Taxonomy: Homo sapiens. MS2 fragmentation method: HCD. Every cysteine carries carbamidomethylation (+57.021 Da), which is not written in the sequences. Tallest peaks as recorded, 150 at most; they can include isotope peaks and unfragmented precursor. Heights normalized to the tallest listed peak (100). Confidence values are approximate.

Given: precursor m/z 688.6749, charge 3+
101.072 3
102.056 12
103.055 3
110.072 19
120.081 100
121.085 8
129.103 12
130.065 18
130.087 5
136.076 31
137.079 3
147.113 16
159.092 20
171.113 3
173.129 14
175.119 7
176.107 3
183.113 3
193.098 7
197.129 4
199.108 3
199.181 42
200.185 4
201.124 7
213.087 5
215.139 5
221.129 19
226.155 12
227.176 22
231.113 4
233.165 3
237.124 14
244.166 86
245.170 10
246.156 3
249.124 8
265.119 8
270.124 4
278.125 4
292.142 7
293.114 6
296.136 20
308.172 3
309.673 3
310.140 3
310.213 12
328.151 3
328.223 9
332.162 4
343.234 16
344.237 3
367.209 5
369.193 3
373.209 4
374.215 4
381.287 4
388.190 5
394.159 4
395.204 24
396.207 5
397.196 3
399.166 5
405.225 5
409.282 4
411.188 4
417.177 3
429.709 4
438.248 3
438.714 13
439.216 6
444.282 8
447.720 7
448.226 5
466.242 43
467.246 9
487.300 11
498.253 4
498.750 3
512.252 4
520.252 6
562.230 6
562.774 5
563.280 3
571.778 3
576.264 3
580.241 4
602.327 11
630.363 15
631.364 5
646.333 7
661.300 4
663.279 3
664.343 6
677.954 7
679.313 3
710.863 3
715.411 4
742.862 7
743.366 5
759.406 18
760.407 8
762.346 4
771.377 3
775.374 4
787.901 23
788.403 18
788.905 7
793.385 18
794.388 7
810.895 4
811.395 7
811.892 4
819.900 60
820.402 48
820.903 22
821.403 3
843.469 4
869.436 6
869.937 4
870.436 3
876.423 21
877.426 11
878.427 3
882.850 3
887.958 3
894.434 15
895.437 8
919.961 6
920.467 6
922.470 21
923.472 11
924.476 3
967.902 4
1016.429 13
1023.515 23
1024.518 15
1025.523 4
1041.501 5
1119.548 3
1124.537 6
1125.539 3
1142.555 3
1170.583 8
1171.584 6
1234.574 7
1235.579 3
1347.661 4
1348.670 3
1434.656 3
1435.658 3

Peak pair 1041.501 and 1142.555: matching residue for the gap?
A difference of 101.054 is observed; it matches threonine (T), residue mass 101.048.

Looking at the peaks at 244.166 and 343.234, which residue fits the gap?
Difference 99.068, in line with valine (V) (residue mass 99.068).

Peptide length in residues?
It has 18 residues.

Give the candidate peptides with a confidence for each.
ASHVAPTETFTYEWTVPK (confidence 99%)

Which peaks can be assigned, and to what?
147.113,y1 +K
244.166,y2 +P
343.234,y3 +V
444.282,y4 +T
630.363,y5 +W
759.406,y6 +E
922.470,y7 +Y
1023.515,y8 +T
1170.583,y9 +F
296.136,b3 +ASH
395.204,b4 +V
466.242,b5 +A
664.343,b7 +PT
793.385,b8 +E
397.196,b8^2
894.434,b9 +T
447.720,b9^2
1041.501,b10 +F
1142.555,b11 +T
571.778,b11^2
1434.656,b13 +YE
129.103,y1-H2O
130.087,y1-NH3
226.155,y2-H2O
278.125,b3-H2O
646.333,b7-H2O
775.374,b8-H2O
388.190,b8-H2O^2
876.423,b9-H2O
438.714,b9-H2O^2
1124.537,b11-H2O
562.774,b11-H2O^2
367.209,a4
438.248,a5
171.113,VA internal
173.129,TV-CO internal
183.113,TV-H2O internal
197.129,VP internal
199.108,PT internal
201.124,TV internal
221.129,TF-CO internal
231.113,TF-H2O internal
237.124,TY-CO internal
249.124,TF internal
265.119,TY internal
293.114,YE internal
308.172,HVA internal
310.140,PTE-H2O internal
328.151,PTE internal
394.159,TYE internal
399.166,EWT-H2O internal
405.225,HVAP internal
417.177,EWT internal
576.264,PTETF internal
580.241,TYEW internal
102.056,imm E
110.072,imm H
120.081,imm F
136.076,imm Y
159.092,imm W
121.085,imm F M+1
137.079,imm Y M+1
245.170,y2 M+1
344.237,y3 M+1
396.207,b4 M+1
439.216,b9-H2O^2 M+1
467.246,b5 M+1
563.280,b11-H2O^2 M+1
631.364,y5 M+1
760.407,y6 M+1
794.388,b8 M+1
877.426,b9-H2O M+1
878.427,b9-H2O M+2
895.437,b9 M+1
923.472,y7 M+1
924.476,y7 M+2
1024.518,y8 M+1
1025.523,y8 M+2
1125.539,b11-H2O M+1
1171.584,y9 M+1
1435.658,b13 M+1
Likely co-fragmented peptide: ILTVPGHLDEM(+15.99)QLDIQAR/3 at m/z 689.03, with y1 175.119, b2 227.176, y2 246.156, b3 328.223, y3 374.215, y4 487.300, y5 602.327, y6 715.411, y7 843.469, y9 1119.548, y10 1234.574, y11 1347.661